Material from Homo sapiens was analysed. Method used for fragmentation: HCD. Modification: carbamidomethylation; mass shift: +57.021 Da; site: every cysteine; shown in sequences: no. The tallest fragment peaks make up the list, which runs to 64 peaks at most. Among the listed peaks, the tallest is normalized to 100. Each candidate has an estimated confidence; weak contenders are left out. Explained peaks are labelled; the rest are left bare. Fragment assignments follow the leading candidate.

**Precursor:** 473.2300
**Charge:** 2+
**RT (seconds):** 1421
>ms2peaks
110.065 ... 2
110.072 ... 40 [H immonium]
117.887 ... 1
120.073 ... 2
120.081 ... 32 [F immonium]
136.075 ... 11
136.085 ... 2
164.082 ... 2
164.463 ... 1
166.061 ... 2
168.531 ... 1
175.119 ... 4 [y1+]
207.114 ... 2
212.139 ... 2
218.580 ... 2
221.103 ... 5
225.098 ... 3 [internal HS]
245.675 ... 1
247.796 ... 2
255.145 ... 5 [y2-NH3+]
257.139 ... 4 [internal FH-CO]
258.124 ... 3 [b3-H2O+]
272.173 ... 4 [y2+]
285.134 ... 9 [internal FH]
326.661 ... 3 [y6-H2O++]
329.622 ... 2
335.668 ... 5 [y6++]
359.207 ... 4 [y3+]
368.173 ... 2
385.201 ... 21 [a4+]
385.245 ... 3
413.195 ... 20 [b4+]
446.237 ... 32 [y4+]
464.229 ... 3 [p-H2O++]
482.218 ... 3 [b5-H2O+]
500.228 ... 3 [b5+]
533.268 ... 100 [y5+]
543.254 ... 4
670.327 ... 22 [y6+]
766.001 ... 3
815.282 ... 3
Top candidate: AGFHSSSPR (prob. 0.99)
Modified residues: none
Elemental formula: C40H60N14O13
Mass error: -1.0 ppm
Backbone bonds with an ion: 6 of 8
From protein: KN motif and ankyrin repeat domain-containing protein 4 (KANK4, Q5T7N3)
Position in protein: 211-219
Species: Homo sapiens
Measured neutral mass: 944.445 Da